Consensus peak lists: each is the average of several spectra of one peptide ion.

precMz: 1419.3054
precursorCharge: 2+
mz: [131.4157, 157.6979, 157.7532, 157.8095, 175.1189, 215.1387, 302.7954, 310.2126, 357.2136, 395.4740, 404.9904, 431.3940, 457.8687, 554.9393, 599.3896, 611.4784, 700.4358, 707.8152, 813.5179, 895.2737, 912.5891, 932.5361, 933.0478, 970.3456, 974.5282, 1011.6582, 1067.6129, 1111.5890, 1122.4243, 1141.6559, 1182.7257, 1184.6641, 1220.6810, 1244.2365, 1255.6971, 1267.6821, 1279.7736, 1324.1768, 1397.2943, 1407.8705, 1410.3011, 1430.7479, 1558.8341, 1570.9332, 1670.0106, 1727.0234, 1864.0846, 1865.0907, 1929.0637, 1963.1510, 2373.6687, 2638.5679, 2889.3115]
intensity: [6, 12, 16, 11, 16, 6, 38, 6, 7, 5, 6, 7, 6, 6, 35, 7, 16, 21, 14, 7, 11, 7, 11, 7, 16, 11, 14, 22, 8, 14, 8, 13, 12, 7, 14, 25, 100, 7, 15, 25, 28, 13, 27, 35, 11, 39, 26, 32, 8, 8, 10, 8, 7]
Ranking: {"LTIAASFGNVHGVYKPGNVVLTPTILR": "99%"}
Modifications: none | Residues the ladder does not order: L1-T2, S6-F7, G8-N9, G17-N18, P23-L26
Assignments:
y_1: 175.1189
y_5: 599.3896
y_6: 700.4358
y_7: 813.5179
y_8: 912.5891
y_9: 1011.6582
y_11: 1182.7257
y_12: 1279.7736
y_13: 1407.8705
y_14: 1570.9332
y_15: 1670.0106
y_16: 1727.0234
y_17: 1864.0846
y_17++: 932.5361
y_18: 1963.1510
y_20++: 1067.6129
y_22++: 1184.6641
y_24++: 1255.6971
b_2: 215.1387
b_10: 974.5282
b_11: 1111.5890
b_13: 1267.6821
b_14: 1430.7479
b_15: 1558.8341
b_3-H2O: 310.2126
precursor-H2O++: 1410.3011
int. TIAA: 357.2136
y_17++ isotope: 933.0478
y_17 isotope: 1865.0907

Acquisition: In terms of species, the sample is from Escherichia coli. The fragments were produced by HCD.